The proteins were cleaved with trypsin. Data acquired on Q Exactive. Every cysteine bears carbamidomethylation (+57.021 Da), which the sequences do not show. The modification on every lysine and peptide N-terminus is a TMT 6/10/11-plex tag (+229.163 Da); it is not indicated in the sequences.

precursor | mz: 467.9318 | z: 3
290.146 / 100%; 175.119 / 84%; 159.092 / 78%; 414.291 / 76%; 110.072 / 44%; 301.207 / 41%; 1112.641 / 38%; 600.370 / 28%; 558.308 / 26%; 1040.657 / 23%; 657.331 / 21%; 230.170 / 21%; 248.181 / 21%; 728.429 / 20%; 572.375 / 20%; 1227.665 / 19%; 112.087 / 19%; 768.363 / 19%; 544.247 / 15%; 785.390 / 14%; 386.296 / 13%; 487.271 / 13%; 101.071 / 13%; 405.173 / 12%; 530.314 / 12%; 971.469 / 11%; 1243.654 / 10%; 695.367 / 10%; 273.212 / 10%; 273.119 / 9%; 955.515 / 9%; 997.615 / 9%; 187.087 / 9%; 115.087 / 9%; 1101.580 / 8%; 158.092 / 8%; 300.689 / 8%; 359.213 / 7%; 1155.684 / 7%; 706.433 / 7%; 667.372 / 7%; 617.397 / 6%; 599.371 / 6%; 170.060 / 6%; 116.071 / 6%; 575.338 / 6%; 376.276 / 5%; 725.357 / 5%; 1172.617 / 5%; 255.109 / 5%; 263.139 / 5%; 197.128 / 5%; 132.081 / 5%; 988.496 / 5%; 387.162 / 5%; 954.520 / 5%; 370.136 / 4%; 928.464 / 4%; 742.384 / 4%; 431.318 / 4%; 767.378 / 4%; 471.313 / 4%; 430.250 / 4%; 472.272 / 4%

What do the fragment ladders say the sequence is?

Precursor m/z 467.9318, charge 3+, neutral mass 1400.774 Da.

Start at 19.018 (water plus a proton) and follow the y series from the C-terminus:
y1 175.119: +156.101 = R
y2 290.146: +115.027 = D
y3 405.173: +115.027 = D
y? 988.496: +583.323 = an unresolved gap
y? 1101.580: +113.084 = L/I
From the last y ion to the intact peptide (MH+): 300.20 = A with the terminal +229.16

b ions in order from the N-terminus, measured from a proton (1.007):
b1 301.207: +300.200 = A with the terminal +229.16
b2 414.291: +113.084 = L/I
b3 600.370: +186.079 = W
b4 728.429: +128.059 = Q
b6 997.615: +269.186 = a gap (could be L/I + R, in either order)
b7 1112.641: +115.026 = D
b8 1227.665: +115.024 = D
Gap from the last b ion to MH+ - H2O: 156.11 = R

Reading, N- to C-terminus: ALWQ<269.186>DDR (unresolved stretches are given as masses). L is written for L/I.

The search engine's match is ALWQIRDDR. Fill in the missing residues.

The gap of 269.186 is IR, calculated 269.185.
Its calculated mass is 1400.773 Da, and the precursor gives 1400.774.

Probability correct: 99%
Peak identities: 101.071 (immonium Q), 112.087 (immonium R-NH3), 158.092 (y1-NH3), 159.092 (immonium W), 175.119 (y1), 230.170 (whole tag), 273.119 (y2-NH3), 273.212 (a1), 290.146 (y2), 301.207 (b1), 386.296 (a2), 387.162 (y3-H2O), 405.173 (y3), 414.291 (b2), 544.247 (y4-NH3), 572.375 (a3), 600.370 (b3), 657.331 (y5-NH3), 728.429 (b4), 785.390 (y6-NH3), 971.469 (y7-NH3), 988.496 (y7), 997.615 (b6), 1101.580 (y8), 1112.641 (b7), 1227.665 (b8)